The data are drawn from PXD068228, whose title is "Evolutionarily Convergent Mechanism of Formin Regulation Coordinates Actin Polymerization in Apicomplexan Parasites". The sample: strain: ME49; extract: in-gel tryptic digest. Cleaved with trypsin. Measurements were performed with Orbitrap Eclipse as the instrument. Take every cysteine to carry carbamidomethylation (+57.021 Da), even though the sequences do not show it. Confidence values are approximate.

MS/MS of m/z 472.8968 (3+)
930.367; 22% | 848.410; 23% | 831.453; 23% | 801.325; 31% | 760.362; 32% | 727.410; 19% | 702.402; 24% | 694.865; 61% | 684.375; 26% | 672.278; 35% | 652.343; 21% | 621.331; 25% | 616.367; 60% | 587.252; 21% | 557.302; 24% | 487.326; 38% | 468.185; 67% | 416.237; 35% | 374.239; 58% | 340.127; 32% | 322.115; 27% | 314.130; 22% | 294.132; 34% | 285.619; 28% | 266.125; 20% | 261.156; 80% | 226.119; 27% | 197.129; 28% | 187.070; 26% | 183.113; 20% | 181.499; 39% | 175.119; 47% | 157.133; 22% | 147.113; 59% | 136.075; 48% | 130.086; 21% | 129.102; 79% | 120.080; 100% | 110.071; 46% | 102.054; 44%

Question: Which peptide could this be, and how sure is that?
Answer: SDHQFGEEILNK, secure

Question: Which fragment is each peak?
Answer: imm. E = 102.054, imm. H = 110.071, imm. F = 120.080, y1-H2O = 129.102, y1-NH3 = 130.086, y1 = 147.113, int. GE = 187.070, y2 = 261.156, int. HQ = 266.125, b3-H2O = 322.115, b3 = 340.127, y3 = 374.239, b4 = 468.185, y4 = 487.326, y5 = 616.367, b6 = 672.278, y6-H2O = 727.410, b7 = 801.325, b8 = 930.367